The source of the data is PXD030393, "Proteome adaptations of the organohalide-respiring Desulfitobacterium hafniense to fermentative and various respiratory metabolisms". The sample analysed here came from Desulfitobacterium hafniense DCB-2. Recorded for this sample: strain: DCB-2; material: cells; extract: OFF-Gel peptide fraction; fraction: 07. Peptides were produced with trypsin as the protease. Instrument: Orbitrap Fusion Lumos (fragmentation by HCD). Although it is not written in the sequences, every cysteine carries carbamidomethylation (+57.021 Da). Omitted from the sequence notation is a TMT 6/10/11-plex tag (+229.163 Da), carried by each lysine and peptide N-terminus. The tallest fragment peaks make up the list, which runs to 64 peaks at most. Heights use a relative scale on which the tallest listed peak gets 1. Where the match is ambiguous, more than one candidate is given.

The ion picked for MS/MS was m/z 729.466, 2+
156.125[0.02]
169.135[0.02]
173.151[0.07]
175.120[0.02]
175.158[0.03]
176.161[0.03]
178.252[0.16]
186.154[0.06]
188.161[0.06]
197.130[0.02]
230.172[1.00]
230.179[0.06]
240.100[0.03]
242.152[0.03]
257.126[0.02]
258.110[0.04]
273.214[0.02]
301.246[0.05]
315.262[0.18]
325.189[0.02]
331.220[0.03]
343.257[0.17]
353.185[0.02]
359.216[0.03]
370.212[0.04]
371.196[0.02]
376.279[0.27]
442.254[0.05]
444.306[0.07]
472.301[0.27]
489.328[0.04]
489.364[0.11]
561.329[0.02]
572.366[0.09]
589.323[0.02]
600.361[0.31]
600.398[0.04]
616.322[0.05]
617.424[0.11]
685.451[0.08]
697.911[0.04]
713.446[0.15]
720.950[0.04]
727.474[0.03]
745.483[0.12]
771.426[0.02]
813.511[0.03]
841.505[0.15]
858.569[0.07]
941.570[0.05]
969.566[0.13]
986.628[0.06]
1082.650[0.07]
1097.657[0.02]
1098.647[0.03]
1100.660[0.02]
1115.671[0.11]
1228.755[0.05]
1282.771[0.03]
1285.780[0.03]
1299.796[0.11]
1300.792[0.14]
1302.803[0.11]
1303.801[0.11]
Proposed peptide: IEQIQQLK [secure]
Mods: only the fixed ones | Share of listed intensity explained: 72% | Backbone bonds with an ion: 7 of 7 | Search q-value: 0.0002 | Protein match: Transcription-repair-coupling factor (mfd, B8FZB7) | Residues: 1117-1124
Labelled peaks:
| m/z | ion |
|---|---|
| 230.172 | tag ion |
| 240.100 | internal EQ-H2O |
| 242.152 | internal QI |
| 257.126 | internal QQ |
| 258.110 | internal EQ |
| 315.262 | a1 |
| 343.257 | b1 |
| 353.185 | internal EQI-H2O |
| 370.212 | internal QIQ |
| 371.196 | internal EQI |
| 376.279 | y1 |
| 444.306 | a2 |
| 472.301 | b2 |
| 489.364 | y2 |
| 572.366 | a3 |
| 600.361 | b3 |
| 600.398 | y3-NH3 |
| 617.424 | y3 |
| 685.451 | a4 |
| 713.446 | b4 |
| 720.950 | p-NH3 2+ |
| 727.474 | y4-H2O |
| 745.483 | y4 |
| 813.511 | a5 |
| 841.505 | b5 |
| 858.569 | y5 |
| 941.570 | a6 |
| 969.566 | b6 |
| 986.628 | y6 |
| 1082.650 | b7 |
| 1097.657 | y7-H2O |
| 1098.647 | y7-NH3 |
| 1115.671 | y7 |